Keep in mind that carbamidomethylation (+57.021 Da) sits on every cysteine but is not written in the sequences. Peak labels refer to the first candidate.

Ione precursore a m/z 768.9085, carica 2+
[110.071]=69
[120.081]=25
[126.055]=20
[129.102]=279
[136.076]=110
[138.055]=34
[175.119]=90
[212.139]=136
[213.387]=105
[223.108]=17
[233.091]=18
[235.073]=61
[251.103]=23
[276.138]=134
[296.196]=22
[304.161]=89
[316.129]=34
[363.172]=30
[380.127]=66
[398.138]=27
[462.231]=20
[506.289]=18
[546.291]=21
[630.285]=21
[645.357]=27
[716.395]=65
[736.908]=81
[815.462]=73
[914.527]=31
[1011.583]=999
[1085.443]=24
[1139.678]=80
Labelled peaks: 136.076 (immonium Y), 175.119 (y1+), 223.108 (a2+), 233.091 (b2-H2O+), 235.073 (SM(+15.99) internal), 251.103 (b2+), 276.138 (M(+15.99)K internal), 296.196 (PVV internal), 304.161 (y2+), 363.172 (SM(+15.99)K internal), 380.127 (b3-H2O+), 398.138 (b3+), 462.231 (b4-CH4SO+), 546.291 (y4+), 645.357 (y5+), 716.395 (y6+), 736.908 (p-CH4SO++), 815.462 (y7+), 914.527 (y8+), 1011.583 (y9+), 1139.678 (y10+)
Putative peptide: YSM(+15.99)KPVVAVLEER (very strong, 99%)
Cleavages seen: 10 of 12

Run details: Sampled organism(s): Dreissena polymorpha. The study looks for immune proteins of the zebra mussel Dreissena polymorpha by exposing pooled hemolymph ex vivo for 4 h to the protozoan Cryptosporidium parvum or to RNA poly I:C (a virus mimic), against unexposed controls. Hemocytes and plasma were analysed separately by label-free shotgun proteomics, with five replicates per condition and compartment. Enzymatic digestion was performed using trypsin. The mass spectrometer was Q Exactive HF.